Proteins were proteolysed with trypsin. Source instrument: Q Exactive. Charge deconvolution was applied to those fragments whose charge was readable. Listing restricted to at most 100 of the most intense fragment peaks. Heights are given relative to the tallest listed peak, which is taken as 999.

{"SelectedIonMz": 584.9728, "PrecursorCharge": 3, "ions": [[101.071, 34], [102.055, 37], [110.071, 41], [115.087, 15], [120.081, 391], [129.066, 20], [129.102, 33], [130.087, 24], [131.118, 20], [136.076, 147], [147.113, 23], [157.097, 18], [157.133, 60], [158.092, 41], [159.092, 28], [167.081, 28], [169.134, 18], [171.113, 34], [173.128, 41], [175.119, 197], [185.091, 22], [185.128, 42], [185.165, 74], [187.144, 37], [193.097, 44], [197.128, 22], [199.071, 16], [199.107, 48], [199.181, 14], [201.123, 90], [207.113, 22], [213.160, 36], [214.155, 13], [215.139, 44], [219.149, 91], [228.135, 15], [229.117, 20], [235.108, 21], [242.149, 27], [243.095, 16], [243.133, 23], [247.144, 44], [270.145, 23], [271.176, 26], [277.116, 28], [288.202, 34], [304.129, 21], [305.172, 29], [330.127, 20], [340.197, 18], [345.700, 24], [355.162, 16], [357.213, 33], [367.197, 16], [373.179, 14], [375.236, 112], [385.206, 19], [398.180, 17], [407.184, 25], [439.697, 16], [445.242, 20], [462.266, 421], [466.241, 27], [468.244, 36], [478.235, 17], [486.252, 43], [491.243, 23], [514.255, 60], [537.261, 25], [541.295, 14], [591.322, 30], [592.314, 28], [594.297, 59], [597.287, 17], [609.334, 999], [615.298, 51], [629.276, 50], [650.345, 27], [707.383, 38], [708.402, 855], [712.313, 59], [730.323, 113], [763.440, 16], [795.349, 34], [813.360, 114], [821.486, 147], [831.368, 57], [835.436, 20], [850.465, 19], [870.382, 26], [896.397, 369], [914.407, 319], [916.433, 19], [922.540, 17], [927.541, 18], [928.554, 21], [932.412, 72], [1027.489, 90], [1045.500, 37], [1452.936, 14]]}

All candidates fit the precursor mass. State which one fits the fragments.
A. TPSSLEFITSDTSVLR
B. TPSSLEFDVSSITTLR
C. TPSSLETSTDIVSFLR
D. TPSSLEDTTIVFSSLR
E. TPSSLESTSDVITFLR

D, i.e. TPSSLEDTTIVFSSLR. Matching the b and y ions to the spectrum gives 7 for A, 6 for B, 6 for C, 16 for D and 6 for E.

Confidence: 0.99
Peak identities: 175.119 (y1), 288.202 (y2), 375.236 (y3), 462.266 (y4), 609.334 (y5), 305.172 (y5^2), 708.402 (y6), 821.486 (y7), 922.540 (y8), 199.107 (b2), 486.252 (b5), 615.298 (b6), 730.323 (b7), 831.368 (b8), 932.412 (b9), 1045.500 (b10), 158.092 (y1-NH3), 271.176 (y2-NH3), 445.242 (y4-NH3), 591.322 (y5-H2O), 592.314 (y5-NH3), 345.700 (y6-H2O^2), 355.162 (b4-H2O), 468.244 (b5-H2O), 597.287 (b6-H2O), 712.313 (b7-H2O), 813.360 (b8-H2O), 914.407 (b9-H2O), 1027.489 (b10-H2O), 171.113 (a2), 157.097 (internal PS-CO), 167.081 (internal PS-H2O), 173.128 (internal SL-CO), 185.091 (internal PS), 185.165 (internal IV-CO), 187.144 (internal TI-CO), 197.128 (internal TI-H2O), 201.123 (internal SL), 207.113 (internal FS-CO), 213.160 (internal IV), 215.139 (internal TI), 219.149 (internal VF-CO), 235.108 (internal FS), 243.133 (internal LE), 247.144 (internal VF), 385.206 (internal PSSL), 629.276 (internal PSSLED), 102.055 (imm. E), 120.081 (imm. F)